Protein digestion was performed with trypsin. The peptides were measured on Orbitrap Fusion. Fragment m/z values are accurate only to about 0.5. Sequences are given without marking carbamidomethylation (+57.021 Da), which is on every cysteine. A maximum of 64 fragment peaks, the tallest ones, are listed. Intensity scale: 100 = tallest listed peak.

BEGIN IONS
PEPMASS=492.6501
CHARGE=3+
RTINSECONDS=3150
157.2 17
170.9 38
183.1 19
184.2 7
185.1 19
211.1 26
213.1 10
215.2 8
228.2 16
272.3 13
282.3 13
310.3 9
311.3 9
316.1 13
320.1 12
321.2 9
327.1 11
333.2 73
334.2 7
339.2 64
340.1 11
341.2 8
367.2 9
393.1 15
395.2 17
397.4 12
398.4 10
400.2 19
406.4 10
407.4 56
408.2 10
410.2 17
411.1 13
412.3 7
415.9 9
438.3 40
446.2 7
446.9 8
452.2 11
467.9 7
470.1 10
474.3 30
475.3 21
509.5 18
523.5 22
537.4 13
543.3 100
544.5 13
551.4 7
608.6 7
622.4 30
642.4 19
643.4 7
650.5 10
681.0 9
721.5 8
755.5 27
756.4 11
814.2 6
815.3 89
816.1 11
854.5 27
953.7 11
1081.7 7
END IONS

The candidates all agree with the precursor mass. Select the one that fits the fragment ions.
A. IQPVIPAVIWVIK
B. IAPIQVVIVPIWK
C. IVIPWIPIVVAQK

Option B, IAPIQVVIVPIWK. b and y ions matched: 3 for A, 15 for B and 3 for C.

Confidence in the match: high, 99%
Labelled peaks:
y4	543.3
y2	333.2
b6	622.4
y7	854.5
y6	755.5
b5	523.5
y5	642.4
b2	185.1
a2	157.2
b4	395.2
y4^2	272.3
b3	282.3
y4 M+1	544.5
y6 M+1	756.4
y8	953.7
b7	721.5
y5 M+1	643.4
y9	1081.7
y3	446.2